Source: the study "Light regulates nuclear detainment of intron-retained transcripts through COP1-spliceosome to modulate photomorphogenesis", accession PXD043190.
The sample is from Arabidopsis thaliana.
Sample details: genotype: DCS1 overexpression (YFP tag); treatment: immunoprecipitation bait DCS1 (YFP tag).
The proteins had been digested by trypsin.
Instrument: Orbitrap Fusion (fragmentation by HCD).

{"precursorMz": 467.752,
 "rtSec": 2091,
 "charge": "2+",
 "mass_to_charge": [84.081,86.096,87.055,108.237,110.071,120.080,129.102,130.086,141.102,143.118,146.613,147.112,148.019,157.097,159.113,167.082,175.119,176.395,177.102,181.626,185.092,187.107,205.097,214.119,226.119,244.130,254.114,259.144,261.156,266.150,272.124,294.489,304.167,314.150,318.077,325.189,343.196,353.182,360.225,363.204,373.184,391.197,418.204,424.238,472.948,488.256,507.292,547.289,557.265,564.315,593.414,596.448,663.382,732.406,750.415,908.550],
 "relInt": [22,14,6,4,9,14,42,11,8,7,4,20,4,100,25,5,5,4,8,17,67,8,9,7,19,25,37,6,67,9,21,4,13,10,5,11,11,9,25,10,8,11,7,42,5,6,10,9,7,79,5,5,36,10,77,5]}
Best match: SPSVGFVNK 0.99
PTMs: none
Theoretical neutral mass: 933.4920 Da
Intensity explained: 80%
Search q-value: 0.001
Fragment matches: 84.081 -> imm K-NH3, 87.055 -> imm N, 120.080 -> imm F, 129.102 -> y1-H2O, 130.086 -> y1-NH3, 147.112 -> y1, 157.097 -> a2, 159.113 -> internal-SV-CO, 167.082 -> b2-H2O, 177.102 -> internal-GF-CO, 185.092 -> b2, 187.107 -> internal-SV, 205.097 -> internal-GF, 214.119 -> internal-VN, 244.130 -> a3, 254.114 -> b3-H2O, 261.156 -> y2, 272.124 -> b3, 304.167 -> internal-VGF, 343.196 -> y3-NH3, 353.182 -> b4-H2O, 360.225 -> y3, 391.197 -> internal-SVGF, 424.238 -> y8++, 507.292 -> y4, 547.289 -> y5-NH3, 564.315 -> y5, 663.382 -> y6, 732.406 -> y7-H2O, 750.415 -> y7